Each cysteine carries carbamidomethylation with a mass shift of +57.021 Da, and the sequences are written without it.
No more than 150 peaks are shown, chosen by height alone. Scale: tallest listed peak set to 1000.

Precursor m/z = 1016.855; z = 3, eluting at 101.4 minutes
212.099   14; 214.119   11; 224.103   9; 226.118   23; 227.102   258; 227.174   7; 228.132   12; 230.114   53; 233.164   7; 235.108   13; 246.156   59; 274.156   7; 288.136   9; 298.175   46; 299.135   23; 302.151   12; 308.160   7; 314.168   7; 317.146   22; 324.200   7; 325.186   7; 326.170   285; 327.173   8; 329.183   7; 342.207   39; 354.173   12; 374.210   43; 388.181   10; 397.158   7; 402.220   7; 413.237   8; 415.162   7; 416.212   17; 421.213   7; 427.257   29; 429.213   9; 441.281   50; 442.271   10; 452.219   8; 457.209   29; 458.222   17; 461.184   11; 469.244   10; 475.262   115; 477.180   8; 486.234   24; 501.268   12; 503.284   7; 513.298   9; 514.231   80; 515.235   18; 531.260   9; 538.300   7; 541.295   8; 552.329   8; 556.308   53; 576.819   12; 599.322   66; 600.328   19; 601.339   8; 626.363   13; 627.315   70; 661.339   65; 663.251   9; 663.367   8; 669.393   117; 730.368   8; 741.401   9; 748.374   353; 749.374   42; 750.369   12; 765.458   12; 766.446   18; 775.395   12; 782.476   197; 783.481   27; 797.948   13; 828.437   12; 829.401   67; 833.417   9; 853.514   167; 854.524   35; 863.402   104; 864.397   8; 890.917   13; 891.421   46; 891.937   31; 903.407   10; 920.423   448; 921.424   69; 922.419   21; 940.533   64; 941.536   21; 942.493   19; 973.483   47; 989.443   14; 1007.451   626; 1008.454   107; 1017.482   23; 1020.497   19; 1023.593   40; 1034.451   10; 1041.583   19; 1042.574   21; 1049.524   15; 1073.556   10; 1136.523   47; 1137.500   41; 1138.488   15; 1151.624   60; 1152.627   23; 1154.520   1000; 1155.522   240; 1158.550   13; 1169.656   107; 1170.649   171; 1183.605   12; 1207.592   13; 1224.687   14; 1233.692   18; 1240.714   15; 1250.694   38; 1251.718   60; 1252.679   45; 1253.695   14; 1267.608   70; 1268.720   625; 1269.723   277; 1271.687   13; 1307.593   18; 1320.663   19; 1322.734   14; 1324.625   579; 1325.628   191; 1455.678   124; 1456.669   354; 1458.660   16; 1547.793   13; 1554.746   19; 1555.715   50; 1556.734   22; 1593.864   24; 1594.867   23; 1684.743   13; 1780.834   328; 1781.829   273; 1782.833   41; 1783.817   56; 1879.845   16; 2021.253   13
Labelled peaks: 1154.520 y10, 1007.451 y9, 1268.720 b12, 1324.625 y12, 920.423 y8, 748.374 y6, 1780.834 y16, 326.170 int. VPE, 1269.723 b12 isotope, 1781.829 y16 isotope, 227.102 int. PE, 1155.522 y10 isotope, 782.476 b7, 1325.628 y12 isotope, 853.514 b8, 1455.678 y13, 669.393 b6, 475.262 y4, 1008.454 y9 isotope, 1169.656 b11, 863.402 y7, 514.231 int. PEVMG, 627.315 int. PEVMGI, 1267.608 y11, 921.424 y8 isotope, 661.339 y5, 940.533 b9, 1151.624 b11-H2O, 246.156 y2, 230.114 int. TQ, 556.308 b5, 441.281 b4, 1136.523 y10-H2O, 374.210 y3, 749.374 y6 isotope, 1782.833 y16 2nd isotope, 1137.500 y10-NH3, 1023.593 b10-H2O, 342.207 b3, 1250.694 b12-H2O, 854.524 b8 isotope, 457.209 int. PEVM, 427.257 b8++, 783.481 b7 isotope, 1593.864 b15, 299.135 int. STQ-H2O, 1152.627 b11-H2O isotope, 1594.867 b15 isotope, 226.118 b2-NH3, 317.146 int. STQ, 941.536 b9 isotope, 1554.746 y14, 1041.583 b10, 515.235 int. PEVMG isotope, 1307.593 y12-NH3, 416.212 int. STQV, 989.443 y9-H2O, 235.108 int. FS, 890.917 y16++, 228.132 int. QV, 765.458 b7-NH3, 302.151 int. MGI, 576.819 b11-NH3++, 214.119 int. NV, 903.407 y8-NH3, 388.181 int. ASTQ, 288.136 int. WT, 327.173 int. VPE isotope, 730.368 y6-H2O, 413.237 int. DLLA, 538.300 b5-H2O, 227.174 int. LL, 314.168 int. VVD, 329.183 int. TQV, 325.186 b3-NH3, 324.200 b3-H2O, 308.160 int. VPE-H2O
Peptide: KNVVDLLASTQVPEVMGIFSGDSWTQAR
Posterior probability: 0.99
Close rivals: none in contention
Modifications: none
Calculated mass: 3047.5386 Da
Share of listed intensity explained: 82%
Bond coverage: 23 of 27
Protein match: Uncharacterized protein (SMACR_00206, A0A8S9A4A3)
Protein positions: 183-210
Species: Sordaria macrospora
Neutral mass: 3047.543 Da
Order not shown by the fragments: K1-V3, P13-E14, A27-R28

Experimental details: Sample species: Sordaria macrospora. Sample conditions: strain: R19027 (wild type); genotype: wild type; genome: PRJNA391581; material: mycelium; time: 7 days; medium: BMM liquid medium; method: trypsin digestion, pH 8. Peptides were generated by digestion with trypsin.